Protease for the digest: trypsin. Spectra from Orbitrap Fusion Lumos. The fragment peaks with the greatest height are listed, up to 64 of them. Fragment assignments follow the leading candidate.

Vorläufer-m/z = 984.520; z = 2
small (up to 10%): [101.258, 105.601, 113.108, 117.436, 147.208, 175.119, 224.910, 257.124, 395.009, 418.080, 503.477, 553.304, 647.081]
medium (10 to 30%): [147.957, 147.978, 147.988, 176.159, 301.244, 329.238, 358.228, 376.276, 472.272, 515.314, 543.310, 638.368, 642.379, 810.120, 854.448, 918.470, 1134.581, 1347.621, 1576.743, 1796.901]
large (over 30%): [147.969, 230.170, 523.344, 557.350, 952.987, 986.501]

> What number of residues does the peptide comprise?
Residues: 13.

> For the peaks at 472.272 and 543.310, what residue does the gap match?
The peaks are 71.038 apart, matching alanine (A) with residue mass 71.037.

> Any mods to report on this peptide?
Yes, it has a TMT 6/10/11-plex tag on the N-terminus and a TMT 6/10/11-plex tag on K13.

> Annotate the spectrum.
376.28 -> y1 +K[TMT6plex] | 523.34 -> y2 +F | 638.37 -> y3 +D | 854.45 -> y5 +TD | 358.23 -> b1 +[TMT6plex]-Q | 472.27 -> b2 +N | 543.31 -> b3 +A | 642.38 -> b4 +V | 515.31 -> a3 | 230.17 -> whole tag

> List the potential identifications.
1. [TMT6plex]-QNAVLTEETDDFK[TMT6plex], 99%